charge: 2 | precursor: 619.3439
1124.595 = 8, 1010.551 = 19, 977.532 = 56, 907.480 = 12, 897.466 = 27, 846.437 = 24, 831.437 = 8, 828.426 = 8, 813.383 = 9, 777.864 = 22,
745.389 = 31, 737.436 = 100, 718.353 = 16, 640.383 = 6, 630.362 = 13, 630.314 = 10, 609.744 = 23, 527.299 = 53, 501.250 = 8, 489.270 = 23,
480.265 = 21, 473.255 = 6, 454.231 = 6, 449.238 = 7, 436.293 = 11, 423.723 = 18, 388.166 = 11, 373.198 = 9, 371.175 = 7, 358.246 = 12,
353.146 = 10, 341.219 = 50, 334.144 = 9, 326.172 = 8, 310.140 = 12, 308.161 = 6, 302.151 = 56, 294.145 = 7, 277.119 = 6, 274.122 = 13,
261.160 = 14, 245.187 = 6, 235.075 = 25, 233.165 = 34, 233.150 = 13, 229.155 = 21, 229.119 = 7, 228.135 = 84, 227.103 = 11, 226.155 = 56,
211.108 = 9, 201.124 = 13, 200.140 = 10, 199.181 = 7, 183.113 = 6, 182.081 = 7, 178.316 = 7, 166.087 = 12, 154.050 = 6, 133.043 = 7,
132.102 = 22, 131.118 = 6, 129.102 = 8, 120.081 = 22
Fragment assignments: 133.043 = immonium C(cam), 200.140 = a2, 211.108 = b2-NH3, 228.135 = b2, 302.151 = y2, 341.219 = b3, 371.175 = internal LC(+57.02)P, 388.166 = internal NLC(+57.02), 436.293 = internal PLPK, 449.238 = y7++, 473.255 = a4, 501.250 = b4, 527.299 = y4, 640.383 = y5, 737.436 = y6, 897.466 = y7, 1010.551 = y8, 1124.595 = y9
Likeliest peptide: INLC(+57.02)PLPKPW, confident, 99%
Mods: carbamidomethylation on C4
Chemical formula: C59H92N14O13S
Precursor mass error: +3.5 ppm
Bond coverage: 7 of 9
Protein: Fructose-bisphosphate aldolase B (ALDOB, P05062)
Protein positions: 287-296
Species: Homo sapiens
Order not fixed by the main ion series: P7-K8, P9-W10

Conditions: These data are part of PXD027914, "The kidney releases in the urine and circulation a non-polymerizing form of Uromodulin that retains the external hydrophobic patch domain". Species sampled: Homo sapiens. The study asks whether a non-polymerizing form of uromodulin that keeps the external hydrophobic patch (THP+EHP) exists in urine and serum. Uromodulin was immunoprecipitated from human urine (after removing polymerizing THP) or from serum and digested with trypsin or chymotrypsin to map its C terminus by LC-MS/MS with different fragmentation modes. The sample: method: Orbitrap Fusion Lumos, chymotrypsin digest, EThcD. Cleavage enzyme: chymotrypsin. Note that fragmentation was by HCD.